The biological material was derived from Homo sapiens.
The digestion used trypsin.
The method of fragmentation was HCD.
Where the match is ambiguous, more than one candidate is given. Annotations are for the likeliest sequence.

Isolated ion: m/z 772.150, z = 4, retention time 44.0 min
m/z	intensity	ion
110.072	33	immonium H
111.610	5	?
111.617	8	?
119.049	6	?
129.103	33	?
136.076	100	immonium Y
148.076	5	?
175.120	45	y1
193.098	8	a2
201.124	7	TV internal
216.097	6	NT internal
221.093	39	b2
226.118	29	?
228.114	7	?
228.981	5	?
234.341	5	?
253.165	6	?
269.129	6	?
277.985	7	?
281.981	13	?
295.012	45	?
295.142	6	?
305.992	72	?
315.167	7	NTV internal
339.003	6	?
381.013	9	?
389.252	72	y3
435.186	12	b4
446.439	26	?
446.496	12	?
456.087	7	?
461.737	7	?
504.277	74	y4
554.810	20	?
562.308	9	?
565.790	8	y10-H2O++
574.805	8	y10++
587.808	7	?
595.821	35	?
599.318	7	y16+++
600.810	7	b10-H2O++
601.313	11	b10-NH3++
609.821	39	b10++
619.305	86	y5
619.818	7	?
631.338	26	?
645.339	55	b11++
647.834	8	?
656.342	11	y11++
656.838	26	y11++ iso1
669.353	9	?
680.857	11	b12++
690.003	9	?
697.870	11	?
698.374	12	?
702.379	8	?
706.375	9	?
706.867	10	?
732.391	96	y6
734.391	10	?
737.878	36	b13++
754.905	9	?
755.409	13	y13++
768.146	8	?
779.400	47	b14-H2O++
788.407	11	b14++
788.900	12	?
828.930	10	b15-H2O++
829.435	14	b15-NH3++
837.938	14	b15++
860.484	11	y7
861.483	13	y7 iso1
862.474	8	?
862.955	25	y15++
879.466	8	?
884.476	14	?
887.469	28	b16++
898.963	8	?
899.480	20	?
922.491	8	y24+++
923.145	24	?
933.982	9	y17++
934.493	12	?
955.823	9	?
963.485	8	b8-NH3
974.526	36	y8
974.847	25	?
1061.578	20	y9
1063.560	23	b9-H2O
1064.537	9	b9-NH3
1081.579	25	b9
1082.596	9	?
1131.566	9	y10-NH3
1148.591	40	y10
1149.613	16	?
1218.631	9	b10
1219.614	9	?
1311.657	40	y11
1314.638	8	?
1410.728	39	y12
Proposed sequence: YGVDLIRYTHAANTVVYSSNKIDDTIR selected as M+1
Match confidence: fairly confident, 90%
Mods: none
Chemical formula: C136H214N38O44
Theoretical neutral mass: 3083.5676 Da
Matched intensity: 64%
Bond coverage: 20 of 26
Source protein: WD repeat-containing protein 82 (WDR82, Q6UXN9)
Order not shown by the fragments: Y1-G2, L5-T9, T25-I26